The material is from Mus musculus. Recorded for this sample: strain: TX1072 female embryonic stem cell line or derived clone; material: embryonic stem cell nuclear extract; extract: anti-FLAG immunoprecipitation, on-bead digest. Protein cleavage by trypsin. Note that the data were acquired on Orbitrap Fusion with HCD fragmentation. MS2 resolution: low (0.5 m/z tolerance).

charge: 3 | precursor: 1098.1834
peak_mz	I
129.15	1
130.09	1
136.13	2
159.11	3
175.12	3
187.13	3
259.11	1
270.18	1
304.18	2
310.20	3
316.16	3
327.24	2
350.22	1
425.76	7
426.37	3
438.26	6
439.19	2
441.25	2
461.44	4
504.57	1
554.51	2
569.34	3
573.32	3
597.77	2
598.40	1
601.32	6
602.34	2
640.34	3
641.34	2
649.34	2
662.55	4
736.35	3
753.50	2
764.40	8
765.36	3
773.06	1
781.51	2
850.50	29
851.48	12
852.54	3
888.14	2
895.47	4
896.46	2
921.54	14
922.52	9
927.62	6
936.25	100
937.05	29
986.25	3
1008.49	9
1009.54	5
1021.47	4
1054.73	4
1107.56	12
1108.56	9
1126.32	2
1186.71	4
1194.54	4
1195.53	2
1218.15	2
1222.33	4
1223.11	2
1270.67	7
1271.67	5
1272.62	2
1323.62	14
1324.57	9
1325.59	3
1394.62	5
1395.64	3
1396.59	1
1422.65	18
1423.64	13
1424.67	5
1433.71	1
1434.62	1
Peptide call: LRSYEDMIGEEVPPDQYYWAPLAQHER, 99%
Elemental formula: C148H214N38O46S
Annotation:
- immonium Y, 136.13
- immonium W, 159.11
- y1, 175.12
- b2, 270.18
- y2, 304.18
- y7++, 425.76
- y3, 441.25
- y8++, 461.44
- y9++, 554.51
- y4, 569.34
- b10++, 597.77
- y5, 640.34
- y5 13C, 641.34
- b5, 649.34
- b11++, 662.55
- b6, 764.40
- b6 13C, 765.36
- y7, 850.50
- y7 13C, 851.48
- b7, 895.47
- b7 13C, 896.46
- y8, 921.54
- y8 13C, 922.52
- y15++, 936.25
- b8, 1008.49
- b8 13C, 1009.54
- y9, 1107.56
- y9 13C, 1108.56
- b19++, 1186.71
- b10, 1194.54
- b10 13C, 1195.53
- b20++, 1222.33
- b11, 1323.62
- b11 13C, 1324.57
- b12, 1422.65
- b12 13C, 1423.64
- y11, 1433.71
- y11 13C, 1434.62